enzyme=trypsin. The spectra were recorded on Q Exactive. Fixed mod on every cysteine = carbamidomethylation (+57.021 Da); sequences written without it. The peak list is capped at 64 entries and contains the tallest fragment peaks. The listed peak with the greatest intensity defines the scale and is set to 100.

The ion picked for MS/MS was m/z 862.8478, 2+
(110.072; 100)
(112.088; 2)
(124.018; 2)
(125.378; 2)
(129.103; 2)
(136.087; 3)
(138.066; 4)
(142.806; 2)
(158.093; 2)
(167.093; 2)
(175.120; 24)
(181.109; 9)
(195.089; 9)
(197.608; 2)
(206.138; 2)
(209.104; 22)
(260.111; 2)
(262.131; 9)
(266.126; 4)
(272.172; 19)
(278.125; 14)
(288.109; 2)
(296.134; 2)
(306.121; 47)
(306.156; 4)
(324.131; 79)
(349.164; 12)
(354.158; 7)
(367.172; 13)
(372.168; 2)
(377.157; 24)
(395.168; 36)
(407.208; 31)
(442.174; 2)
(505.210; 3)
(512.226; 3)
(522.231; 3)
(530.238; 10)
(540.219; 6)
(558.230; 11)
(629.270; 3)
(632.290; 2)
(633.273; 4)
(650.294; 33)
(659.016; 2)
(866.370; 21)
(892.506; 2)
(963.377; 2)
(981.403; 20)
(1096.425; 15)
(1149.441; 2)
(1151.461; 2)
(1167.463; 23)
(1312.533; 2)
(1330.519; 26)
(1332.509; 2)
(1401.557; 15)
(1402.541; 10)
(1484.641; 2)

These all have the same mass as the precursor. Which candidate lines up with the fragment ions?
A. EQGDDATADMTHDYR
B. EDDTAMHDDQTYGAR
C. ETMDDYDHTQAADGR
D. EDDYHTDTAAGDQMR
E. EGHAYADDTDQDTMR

E.

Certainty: very strong
Matched peaks: 110.072 is imm(H); 112.088 is imm(R-NH3); 158.093 is y1-NH3; 167.093 is internal GH-CO; 175.120 is y1; 181.109 is internal HA-CO; 195.089 is internal GH; 209.104 is internal HA; 266.126 is internal GHA; 296.134 is a3; 306.121 is b3-H2O; 306.156 is y2; 324.131 is b3; 367.172 is a4; 372.168 is internal HAY; 377.157 is b4-H2O; 395.168 is b4; 407.208 is y3; 505.210 is y4-NH3; 522.231 is y4; 530.238 is a5; 540.219 is b5-H2O; 558.230 is b5; 629.270 is b6; 632.290 is y5-H2O; 633.273 is y5-NH3; 650.294 is y5; 866.370 is y7; 963.377 is y8-H2O; 981.403 is y8; 1096.425 is y9; 1149.441 is y10-H2O; 1167.463 is y10; 1330.519 is y11; 1401.557 is y12